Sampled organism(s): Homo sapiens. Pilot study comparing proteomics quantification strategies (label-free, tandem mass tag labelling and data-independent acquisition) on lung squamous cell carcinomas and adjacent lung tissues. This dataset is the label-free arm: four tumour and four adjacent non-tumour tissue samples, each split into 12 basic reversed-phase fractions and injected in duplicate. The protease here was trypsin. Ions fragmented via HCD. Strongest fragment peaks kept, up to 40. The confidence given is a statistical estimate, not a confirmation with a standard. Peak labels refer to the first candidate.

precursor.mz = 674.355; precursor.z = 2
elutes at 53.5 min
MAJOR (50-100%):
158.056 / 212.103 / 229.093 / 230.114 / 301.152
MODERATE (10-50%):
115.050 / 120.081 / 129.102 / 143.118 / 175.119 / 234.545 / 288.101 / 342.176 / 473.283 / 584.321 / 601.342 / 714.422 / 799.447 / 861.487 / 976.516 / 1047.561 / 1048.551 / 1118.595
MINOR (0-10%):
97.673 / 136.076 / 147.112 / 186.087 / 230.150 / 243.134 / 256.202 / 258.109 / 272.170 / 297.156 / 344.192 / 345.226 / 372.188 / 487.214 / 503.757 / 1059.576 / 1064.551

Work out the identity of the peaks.
mz,ion
175.119,y1 +R
345.226,y3 +GI
473.283,y4 +Q
601.342,y5 +Q
714.422,y6 +I
861.487,y7 +F
976.516,y8 +D
1047.561,y9 +A
1118.595,y10 +A
230.114,b2 +[Carbamyl]-SV
301.152,b3 +A
372.188,b4 +A
487.214,b5 +D
584.321,y5-NH3
212.103,b2-H2O
344.192,a4
186.087,int(QG)
258.109,int(AAD)
120.081,F immonium

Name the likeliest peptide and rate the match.
[Carbamyl]-SVAADFIQQGIR - high, 99%

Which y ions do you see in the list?
y1, y3, y4, y5, y6, y7, y8, y9 and y10.

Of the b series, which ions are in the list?
b2, b3, b4 and b5.